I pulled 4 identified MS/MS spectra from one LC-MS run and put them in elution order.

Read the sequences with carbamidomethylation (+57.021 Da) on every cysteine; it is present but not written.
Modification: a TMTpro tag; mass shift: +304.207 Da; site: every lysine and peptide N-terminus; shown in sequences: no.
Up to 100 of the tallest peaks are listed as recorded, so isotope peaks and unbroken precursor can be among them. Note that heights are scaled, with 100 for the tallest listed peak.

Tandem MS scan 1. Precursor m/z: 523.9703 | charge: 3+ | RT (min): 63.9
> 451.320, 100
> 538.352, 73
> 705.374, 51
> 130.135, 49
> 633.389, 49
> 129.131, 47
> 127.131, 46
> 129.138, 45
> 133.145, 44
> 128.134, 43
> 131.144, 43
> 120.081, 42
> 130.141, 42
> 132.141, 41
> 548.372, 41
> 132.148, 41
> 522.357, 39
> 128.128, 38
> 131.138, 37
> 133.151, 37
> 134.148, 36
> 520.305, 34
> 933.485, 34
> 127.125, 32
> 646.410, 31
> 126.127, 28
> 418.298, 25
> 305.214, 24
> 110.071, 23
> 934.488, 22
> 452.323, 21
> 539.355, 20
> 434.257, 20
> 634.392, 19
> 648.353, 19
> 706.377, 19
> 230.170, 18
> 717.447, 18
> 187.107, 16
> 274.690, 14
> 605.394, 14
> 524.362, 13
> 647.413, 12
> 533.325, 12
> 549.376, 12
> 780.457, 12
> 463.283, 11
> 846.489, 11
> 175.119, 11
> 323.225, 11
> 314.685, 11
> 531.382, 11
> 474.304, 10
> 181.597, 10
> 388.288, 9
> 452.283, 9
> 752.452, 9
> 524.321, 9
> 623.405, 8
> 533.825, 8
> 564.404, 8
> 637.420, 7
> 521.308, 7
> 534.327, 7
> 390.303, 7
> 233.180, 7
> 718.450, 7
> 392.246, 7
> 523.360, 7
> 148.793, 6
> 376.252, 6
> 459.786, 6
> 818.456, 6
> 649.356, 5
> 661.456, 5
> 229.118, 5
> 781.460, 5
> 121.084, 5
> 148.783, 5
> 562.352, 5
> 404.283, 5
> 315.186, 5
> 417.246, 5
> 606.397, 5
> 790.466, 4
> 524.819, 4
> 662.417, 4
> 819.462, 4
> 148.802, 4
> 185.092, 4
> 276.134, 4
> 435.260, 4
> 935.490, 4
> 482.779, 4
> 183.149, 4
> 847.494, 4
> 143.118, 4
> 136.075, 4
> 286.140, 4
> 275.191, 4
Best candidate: EVDGLDVSK
Probability: 99%
Lower-ranked matches: none close
Theoretical neutral mass: 1568.8907 Da
Peaks accounted for:
ion	m/z
y1	451.320
y2	538.352
y3	637.420
y4	752.452
b1	434.257
b2	533.325
b3	648.353
b4	705.374
b5	818.456
b6	933.485
a5	790.466
int. DGL	286.140
tag ion	305.214
tag reporter	126.127
tag reporter	127.125
tag reporter	127.131
tag reporter	128.128
tag reporter	128.134
tag reporter	129.131
tag reporter	129.138
tag reporter	130.135
tag reporter	130.141
tag reporter	131.138
tag reporter	131.144
tag reporter	132.141
tag reporter	132.148
tag reporter	133.145
tag reporter	133.151
tag reporter	134.148
b1 13C	435.260
y1 13C	452.323
b2 13C	534.327
y2 13C	539.355
b3 13C	649.356
b4 13C	706.377
b5 13C	819.462
b6 13C	934.488
b6 13C2	935.490

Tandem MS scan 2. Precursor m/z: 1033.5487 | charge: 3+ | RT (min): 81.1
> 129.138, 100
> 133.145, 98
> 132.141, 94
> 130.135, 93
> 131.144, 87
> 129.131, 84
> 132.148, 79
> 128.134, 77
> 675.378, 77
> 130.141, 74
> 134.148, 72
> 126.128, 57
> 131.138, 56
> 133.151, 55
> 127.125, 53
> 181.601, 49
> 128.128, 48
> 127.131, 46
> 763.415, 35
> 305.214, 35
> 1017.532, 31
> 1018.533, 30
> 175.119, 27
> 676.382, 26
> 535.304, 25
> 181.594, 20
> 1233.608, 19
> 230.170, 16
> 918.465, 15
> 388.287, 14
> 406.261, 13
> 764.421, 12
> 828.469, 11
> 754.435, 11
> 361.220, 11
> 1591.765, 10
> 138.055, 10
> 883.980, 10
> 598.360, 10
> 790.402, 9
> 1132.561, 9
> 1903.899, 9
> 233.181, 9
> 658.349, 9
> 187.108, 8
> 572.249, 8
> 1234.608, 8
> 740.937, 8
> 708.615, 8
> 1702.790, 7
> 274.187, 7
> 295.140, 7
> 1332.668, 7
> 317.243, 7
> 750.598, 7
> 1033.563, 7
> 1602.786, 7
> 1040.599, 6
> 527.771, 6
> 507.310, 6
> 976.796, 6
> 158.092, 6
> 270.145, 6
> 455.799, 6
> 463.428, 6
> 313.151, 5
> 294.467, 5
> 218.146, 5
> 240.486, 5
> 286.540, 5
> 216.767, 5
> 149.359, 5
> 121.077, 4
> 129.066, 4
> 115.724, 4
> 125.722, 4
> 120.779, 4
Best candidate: TEIDKPSQMQVTDVQDNSISVR
Probability: 99%
Lower-ranked matches: none close
Theoretical neutral mass: 3097.6211 Da
Peaks accounted for:
ion	m/z
y1	175.119
y2	274.187
y3	361.220
y6	675.378
y7	790.402
y8	918.465
y9	1017.532
y10	1132.561
y11	1233.608
y12	1332.668
y14	1591.765
y17	1903.899
b1	406.261
b2	535.304
b4	763.415
b5²⁺	598.360
b8²⁺	754.435
b10²⁺	883.980
y1-NH3	158.092
y6-NH3	658.349
y15-NH3	1702.790
a2	507.310
int. SV	187.108
int. PSQ-H2O	295.140
int. PSQ	313.151
int. PSQMQ	572.249
tag ion	305.214
tag reporter	126.128
tag reporter	127.125
tag reporter	127.131
tag reporter	128.128
tag reporter	128.134
tag reporter	129.131
tag reporter	129.138
tag reporter	130.135
tag reporter	130.141
tag reporter	131.138
tag reporter	131.144
tag reporter	132.141
tag reporter	132.148
tag reporter	133.145
tag reporter	133.151
tag reporter	134.148
y6 13C	676.382
b4 13C	764.421
y9 13C	1018.533
y11 13C	1234.608

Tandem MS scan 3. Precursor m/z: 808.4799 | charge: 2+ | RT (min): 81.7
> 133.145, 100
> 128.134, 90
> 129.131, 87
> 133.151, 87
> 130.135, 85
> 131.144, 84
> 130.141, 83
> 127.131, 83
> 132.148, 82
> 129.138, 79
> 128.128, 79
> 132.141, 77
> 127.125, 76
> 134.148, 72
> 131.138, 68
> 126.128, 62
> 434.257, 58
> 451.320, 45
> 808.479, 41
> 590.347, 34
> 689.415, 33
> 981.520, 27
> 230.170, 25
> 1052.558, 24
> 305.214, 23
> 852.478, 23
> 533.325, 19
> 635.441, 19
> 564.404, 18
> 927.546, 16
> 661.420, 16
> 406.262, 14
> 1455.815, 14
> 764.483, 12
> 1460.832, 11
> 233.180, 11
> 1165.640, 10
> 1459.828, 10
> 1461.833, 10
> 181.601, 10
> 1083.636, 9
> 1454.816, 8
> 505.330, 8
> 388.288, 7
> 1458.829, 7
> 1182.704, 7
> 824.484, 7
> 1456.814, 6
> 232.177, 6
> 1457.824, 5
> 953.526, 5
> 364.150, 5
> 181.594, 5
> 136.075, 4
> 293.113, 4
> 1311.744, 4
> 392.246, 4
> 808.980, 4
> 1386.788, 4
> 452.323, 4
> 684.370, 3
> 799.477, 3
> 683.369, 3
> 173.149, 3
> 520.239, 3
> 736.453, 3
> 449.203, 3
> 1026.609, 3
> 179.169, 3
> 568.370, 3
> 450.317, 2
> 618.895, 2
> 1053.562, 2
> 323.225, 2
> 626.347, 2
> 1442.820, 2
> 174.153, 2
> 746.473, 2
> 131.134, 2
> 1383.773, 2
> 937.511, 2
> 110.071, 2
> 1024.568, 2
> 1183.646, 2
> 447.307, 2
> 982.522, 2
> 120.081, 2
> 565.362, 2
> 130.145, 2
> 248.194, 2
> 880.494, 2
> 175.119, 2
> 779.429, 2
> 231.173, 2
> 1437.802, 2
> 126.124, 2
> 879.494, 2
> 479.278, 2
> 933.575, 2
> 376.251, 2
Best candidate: EVGVYEALK
Probability: 99%
Lower-ranked matches: none close
Theoretical neutral mass: 1614.9478 Da
Peaks accounted for:
ion	m/z
y1	451.320
y2	564.404
y3	635.441
y4	764.483
y5	927.546
y6	1026.609
y7	1083.636
y8	1182.704
b1	434.257
b2	533.325
b3	590.347
b4	689.415
b5	852.478
b6	981.520
b7	1052.558
b8	1165.640
y4-H2O	746.473
a1	406.262
a2	505.330
a4	661.420
a5	824.484
a6	953.526
a7	1024.568
precursor-H2O²⁺	799.477
precursor²⁺	808.479
int. YE	293.113
int. YEA	364.150
int. GVYE	449.203
Imm-Y	136.075
tag ion	305.214
tag reporter	126.124
tag reporter	126.128
tag reporter	127.125
tag reporter	127.131
tag reporter	128.128
tag reporter	128.134
tag reporter	129.131
tag reporter	129.138
tag reporter	130.135
tag reporter	130.141
tag reporter	130.145
tag reporter	131.134
tag reporter	131.138
tag reporter	131.144
tag reporter	132.141
tag reporter	132.148
tag reporter	133.145
tag reporter	133.151
tag reporter	134.148
y1 13C	452.323
precursor²⁺ 13C	808.980
b6 13C	982.522
b7 13C	1053.562

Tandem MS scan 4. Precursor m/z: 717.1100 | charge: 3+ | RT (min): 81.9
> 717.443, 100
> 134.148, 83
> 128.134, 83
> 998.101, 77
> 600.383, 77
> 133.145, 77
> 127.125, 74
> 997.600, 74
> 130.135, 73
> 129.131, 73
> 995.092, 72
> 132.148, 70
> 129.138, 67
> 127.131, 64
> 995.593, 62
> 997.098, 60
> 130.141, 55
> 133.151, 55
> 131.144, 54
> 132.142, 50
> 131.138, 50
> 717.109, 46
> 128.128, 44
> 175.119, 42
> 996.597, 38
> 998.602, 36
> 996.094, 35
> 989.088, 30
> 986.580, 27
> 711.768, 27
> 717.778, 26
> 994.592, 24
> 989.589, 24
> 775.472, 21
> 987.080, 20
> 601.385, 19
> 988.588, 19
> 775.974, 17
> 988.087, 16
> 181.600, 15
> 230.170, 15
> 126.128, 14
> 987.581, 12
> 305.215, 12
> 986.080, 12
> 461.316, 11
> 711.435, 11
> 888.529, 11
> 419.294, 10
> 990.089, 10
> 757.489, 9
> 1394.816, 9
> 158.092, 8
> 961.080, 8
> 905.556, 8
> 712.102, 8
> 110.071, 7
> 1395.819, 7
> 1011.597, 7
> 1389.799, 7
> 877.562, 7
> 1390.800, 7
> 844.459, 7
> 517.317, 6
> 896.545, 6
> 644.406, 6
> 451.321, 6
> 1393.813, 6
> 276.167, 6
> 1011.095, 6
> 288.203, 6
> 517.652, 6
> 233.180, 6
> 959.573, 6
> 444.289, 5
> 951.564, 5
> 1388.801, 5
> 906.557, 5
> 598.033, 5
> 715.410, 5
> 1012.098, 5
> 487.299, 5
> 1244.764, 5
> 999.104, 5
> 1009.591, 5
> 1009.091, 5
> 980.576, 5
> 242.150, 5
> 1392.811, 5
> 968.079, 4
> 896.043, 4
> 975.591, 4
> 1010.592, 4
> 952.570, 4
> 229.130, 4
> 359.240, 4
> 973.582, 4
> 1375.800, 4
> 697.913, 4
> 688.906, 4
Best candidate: RVTIMPKDIQLAR
Probability: 99%
Lower-ranked matches: none close
Theoretical neutral mass: 2148.3062 Da
Peaks accounted for:
ion	m/z
y1	175.119
y3	359.240
y4	487.299
y5	600.383
y6	715.410
y8	1244.764
y9	1375.800
b1	461.316
b5	905.556
b8²⁺	775.472
b10²⁺	896.043
y1-NH3	158.092
y2-NH3	229.130
b3-NH3	644.406
b4-NH3	757.489
b5-NH3	888.529
a5	877.562
precursor-NH3³⁺	711.435
precursor³⁺	717.109
tag ion	305.215
tag reporter	126.128
tag reporter	127.125
tag reporter	127.131
tag reporter	128.128
tag reporter	128.134
tag reporter	129.131
tag reporter	129.138
tag reporter	130.135
tag reporter	130.141
tag reporter	131.138
tag reporter	131.144
tag reporter	132.142
tag reporter	132.148
tag reporter	133.145
tag reporter	133.151
tag reporter	134.148
y5 13C	601.385
precursor-NH3³⁺ 13C	711.768
precursor-NH3³⁺ 13C2	712.102
precursor³⁺ 13C	717.443
precursor³⁺ 13C2	717.778
b8²⁺ 13C	775.974
b10²⁺ 13C	896.545
b5 13C	906.557

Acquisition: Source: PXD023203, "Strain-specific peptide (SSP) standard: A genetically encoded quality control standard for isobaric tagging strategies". The sample was taken from Mus musculus. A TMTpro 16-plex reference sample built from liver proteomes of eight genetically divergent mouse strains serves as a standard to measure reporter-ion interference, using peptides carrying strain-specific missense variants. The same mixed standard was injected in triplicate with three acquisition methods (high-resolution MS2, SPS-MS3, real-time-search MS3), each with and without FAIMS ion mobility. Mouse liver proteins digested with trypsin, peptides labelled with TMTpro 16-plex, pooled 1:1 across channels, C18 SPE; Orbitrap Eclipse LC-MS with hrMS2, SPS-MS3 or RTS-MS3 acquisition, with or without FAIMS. Cleaved with trypsin. MS2 spectra: HCD, acquired on Orbitrap Eclipse.